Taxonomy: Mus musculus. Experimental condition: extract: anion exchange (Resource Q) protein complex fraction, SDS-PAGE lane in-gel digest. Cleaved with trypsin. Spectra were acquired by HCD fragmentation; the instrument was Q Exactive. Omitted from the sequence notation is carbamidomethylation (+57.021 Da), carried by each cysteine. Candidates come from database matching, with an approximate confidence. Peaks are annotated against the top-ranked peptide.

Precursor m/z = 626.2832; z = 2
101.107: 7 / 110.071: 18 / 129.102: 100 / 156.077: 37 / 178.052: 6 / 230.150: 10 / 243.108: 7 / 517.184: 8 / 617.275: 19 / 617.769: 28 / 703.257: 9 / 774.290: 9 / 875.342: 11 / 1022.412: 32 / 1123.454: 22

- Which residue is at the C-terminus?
  Histidine [H].

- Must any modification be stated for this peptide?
  No.

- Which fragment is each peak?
  156.08 y1 +H, 243.11 y2 +S, 517.18 y4 +CN, 703.26 y5 +W, 774.29 y6 +A, 875.34 y7 +T, 1022.41 y8 +F, 1123.45 y9 +T, 230.15 b2 +KT, 101.11 a1, 617.28 p-H2O 2+, 617.77 p-NH3 2+, 110.07 immonium H

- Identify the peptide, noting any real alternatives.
  KTFTAWCNSH
Estimated probability: 0.99

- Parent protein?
  Alpha-actinin-1 (Actn1, Q7TPR4), residues 35 to 44 (shared; other genes: 3).

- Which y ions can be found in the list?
  y1, y2, y4, y5, y6, y7, y8 and y9.

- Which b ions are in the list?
  b2.

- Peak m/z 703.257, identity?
  Ion: y5. m/z: 703.257. Corresponds to the last 5 residues (WCNSH), charge 1+.